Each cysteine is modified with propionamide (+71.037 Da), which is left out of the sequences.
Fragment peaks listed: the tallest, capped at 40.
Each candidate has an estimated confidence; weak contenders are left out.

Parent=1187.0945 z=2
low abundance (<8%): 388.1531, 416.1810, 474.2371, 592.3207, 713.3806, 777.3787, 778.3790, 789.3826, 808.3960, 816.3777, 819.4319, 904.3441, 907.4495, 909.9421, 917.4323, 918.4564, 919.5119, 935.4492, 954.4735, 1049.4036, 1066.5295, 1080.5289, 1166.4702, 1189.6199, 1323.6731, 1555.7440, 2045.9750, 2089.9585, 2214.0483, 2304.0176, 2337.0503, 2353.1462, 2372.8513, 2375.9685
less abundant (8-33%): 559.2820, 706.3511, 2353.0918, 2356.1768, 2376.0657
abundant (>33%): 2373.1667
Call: LQSYVDAGTPM[Oxidation]YLVIFPEGTR (90%)
PTMs: oxidation on M11; Calculated mass: 2372.1722 Da; Mass error: +0.9 ppm; Share of listed intensity explained: 20%; Backbone bonds with an ion: 6 of 20; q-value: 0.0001; Taxon: Homo sapiens; Neutral mass: 2372.174 Da; Order not shown by the fragments: L1-Q2, S3-D6, G8-T9, P10-V14, I15-F16, P17-R21
Assigned peaks: y5 (559.2820) | y7 (819.4319) | y19^2 (1066.5295) | b6 (706.3511) | b7 (777.3787) | b9 (935.4492) | y11-H2O (1323.6731) | b4-H2O (474.2371) | b8-H2O (816.3777) | b9-H2O (917.4323) | a9 (907.4495)

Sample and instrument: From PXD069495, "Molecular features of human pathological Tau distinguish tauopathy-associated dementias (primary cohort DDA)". Species: Homo sapiens. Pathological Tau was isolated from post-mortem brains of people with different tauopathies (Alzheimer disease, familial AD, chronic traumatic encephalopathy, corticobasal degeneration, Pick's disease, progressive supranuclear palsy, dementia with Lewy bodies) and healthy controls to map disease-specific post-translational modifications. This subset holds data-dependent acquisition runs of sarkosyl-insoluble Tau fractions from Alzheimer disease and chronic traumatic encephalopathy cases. Sample details: material: cerebral cortex; clinical group: chronic traumatic encephalopathy; extract: sarkosyl-insoluble fraction. The proteins had been digested by trypsin. The instrument used was timsTOF Pro.